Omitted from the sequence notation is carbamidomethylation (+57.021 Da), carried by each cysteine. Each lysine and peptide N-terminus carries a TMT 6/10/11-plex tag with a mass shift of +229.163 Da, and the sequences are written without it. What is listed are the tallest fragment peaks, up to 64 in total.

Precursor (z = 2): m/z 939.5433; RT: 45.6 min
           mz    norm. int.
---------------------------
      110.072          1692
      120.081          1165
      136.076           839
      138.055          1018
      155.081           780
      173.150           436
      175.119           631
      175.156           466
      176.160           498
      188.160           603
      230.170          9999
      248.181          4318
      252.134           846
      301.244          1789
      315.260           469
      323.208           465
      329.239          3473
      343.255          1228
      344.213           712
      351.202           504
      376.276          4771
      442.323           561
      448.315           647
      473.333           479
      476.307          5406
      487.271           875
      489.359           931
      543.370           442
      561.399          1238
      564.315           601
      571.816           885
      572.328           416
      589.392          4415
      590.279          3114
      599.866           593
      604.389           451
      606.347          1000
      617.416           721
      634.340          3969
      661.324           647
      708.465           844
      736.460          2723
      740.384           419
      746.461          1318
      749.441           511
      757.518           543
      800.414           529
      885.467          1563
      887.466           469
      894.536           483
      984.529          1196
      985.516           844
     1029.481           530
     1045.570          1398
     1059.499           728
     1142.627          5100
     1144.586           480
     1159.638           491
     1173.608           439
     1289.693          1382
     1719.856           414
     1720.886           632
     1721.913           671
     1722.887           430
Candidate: VFIFPPSDEQLK (0.99)
Modified residues: only the fixed ones
Calculated monoisotopic mass: 1877.0704 Da
Bond coverage: 9 of 11
Measured neutral mass: 1877.072 Da
What each peak is: imm F (120.08); intact tag (230.17); a1 (301.24); b1 (329.24); y1 (376.28); a2 (448.32); b2 (476.31); y2 (489.36); a3 (561.40); y8++ (571.82); b3 (589.39); y3 (617.42); a4 (708.47); b4 (736.46); y4 (746.46); y7 (1045.57); y8 (1142.63); y9 (1289.69)

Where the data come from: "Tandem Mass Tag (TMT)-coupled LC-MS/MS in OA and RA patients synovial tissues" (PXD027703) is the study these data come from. Species of origin: Homo sapiens. Conditions of this sample: run type: fraction series; material: synovial tissue; mixed groups: rheumatoid arthritis pools and osteoarthritis pools; extract: high pH reversed-phase peptide fraction. Protein digestion was performed with trypsin. The instrument in this experiment was Q Exactive; ions were fragmented by HCD.